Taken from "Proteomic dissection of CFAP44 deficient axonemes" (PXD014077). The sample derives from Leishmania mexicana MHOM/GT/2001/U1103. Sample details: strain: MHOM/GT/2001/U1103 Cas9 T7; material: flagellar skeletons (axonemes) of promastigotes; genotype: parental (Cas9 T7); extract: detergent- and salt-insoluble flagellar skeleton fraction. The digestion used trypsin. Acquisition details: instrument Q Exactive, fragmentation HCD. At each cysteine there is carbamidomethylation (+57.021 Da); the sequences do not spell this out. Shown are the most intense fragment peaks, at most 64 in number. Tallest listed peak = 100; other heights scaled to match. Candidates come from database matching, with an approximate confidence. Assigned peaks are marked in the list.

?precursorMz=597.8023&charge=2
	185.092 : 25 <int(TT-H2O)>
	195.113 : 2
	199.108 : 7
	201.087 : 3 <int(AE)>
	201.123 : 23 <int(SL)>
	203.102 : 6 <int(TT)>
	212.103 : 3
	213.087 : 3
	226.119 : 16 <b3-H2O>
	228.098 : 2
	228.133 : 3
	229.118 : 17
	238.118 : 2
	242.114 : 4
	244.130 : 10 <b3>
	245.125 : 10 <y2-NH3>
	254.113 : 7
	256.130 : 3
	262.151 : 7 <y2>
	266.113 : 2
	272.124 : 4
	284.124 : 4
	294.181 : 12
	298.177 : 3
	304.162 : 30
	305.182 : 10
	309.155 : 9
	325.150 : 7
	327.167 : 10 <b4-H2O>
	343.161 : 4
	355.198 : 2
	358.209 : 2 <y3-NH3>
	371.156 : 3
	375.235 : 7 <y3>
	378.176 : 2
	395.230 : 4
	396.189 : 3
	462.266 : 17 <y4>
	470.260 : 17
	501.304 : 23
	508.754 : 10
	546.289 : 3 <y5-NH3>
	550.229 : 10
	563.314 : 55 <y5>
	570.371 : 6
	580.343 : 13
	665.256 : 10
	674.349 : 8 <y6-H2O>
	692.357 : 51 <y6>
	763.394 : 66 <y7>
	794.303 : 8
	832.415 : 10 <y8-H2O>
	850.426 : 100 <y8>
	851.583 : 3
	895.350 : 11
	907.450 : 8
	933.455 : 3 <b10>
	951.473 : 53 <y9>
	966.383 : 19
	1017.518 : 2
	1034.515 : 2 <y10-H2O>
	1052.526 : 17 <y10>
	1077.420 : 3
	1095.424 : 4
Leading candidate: AATTSAETSLSR
Estimated confidence: 99%
Formula: C47H83N15O21
Calculated monoisotopic mass: 1193.5888 Da
Precursor mass error: +1.0 ppm
Intensity explained: 63%
Cleavages seen: 9 of 11
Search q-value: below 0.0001
Protein: PDZ domain-containing protein (LMXM_12_1120, E9AP12)
Location: 467-478
Protein's organism: Leishmania mexicana
Probably mixed in: VEATEDMDER, 2+, precursor 597.75. Ions: b2 229.118, y2 304.162, y4 550.229, y5 665.256, y6 794.303, y7 895.350, y8 966.383, y9 1095.424